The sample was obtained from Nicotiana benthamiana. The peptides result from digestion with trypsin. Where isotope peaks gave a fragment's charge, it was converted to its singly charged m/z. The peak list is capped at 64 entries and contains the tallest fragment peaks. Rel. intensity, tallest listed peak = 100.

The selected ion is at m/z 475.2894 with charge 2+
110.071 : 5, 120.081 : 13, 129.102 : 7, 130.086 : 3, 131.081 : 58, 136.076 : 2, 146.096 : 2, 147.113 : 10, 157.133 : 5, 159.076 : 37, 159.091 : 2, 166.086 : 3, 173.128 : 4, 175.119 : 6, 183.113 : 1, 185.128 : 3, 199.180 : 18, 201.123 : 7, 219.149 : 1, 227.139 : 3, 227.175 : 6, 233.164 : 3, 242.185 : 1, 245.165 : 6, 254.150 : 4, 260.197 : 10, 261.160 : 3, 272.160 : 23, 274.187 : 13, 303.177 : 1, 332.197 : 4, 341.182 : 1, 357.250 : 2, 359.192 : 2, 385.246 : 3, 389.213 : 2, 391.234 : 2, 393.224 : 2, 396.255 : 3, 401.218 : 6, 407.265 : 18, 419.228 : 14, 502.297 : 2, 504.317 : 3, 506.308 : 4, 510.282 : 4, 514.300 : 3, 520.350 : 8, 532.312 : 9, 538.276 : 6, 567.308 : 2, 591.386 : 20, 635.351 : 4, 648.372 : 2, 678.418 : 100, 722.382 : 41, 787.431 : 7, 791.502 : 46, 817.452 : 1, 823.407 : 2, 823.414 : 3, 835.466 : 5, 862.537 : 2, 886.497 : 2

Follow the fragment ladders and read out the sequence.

Precursor neutral mass is 948.564 Da (m/z 475.2894, charge state 2+).

y ions: C-terminus first, starting mass water plus a proton (19.018):
y1 147.113: +128.095 = K
y2 260.197: +113.084 = L/I
y3 407.265: +147.068 = F
y4 520.350: +113.085 = L/I
y5 591.386: +71.036 = A
y6 678.418: +87.032 = S
y7 791.502: +113.084 = L/I
y8 862.537: +71.035 = A
What remains between the final y ion and the whole peptide (MH+)? 87.03 = S

The b series goes from the N-terminus, and its starting value is a proton (1.007):
b2 159.076: +158.069 = a gap, perhaps A + S, or G + T
b3 272.160: +113.084 = L/I
b4 359.192: +87.032 = S

The peptide matched here is SAISAIFLK; its mass is calculated as 948.564 Da. The masses do not tell L from I, so that choice is not read from the ladders.

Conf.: almost certain, 99%
Explained peaks: 678.42 (y(6)), 131.08 (a(2)), 791.50 (y(7)), 159.08 (b(2)), 272.16 (b(3)), 591.39 (y(5)), 407.27 (y(3)), 419.23 (int(SAIF)), 120.08 (Imm-F), 260.20 (y(2)), 147.11 (y(1)), 520.35 (y(4)), 129.10 (y(1)-H2O), 201.12 (int(IS)), 157.13 (int(AI-CO)), 254.15 (b(3)-H2O), 332.20 (int(AIF)), 173.13 (int(IS-CO)), 130.09 (y(1)-NH3), 396.26 (y(7)(2+)), 233.16 (int(IF-CO)), 261.16 (int(IF)), 385.25 (int(ISAI)), 185.13 (int(AI)), 862.54 (y(8)), 359.19 (b(4)), 242.19 (y(2)-H2O), 341.18 (b(4)-H2O), 183.11 (int(IS-H2O))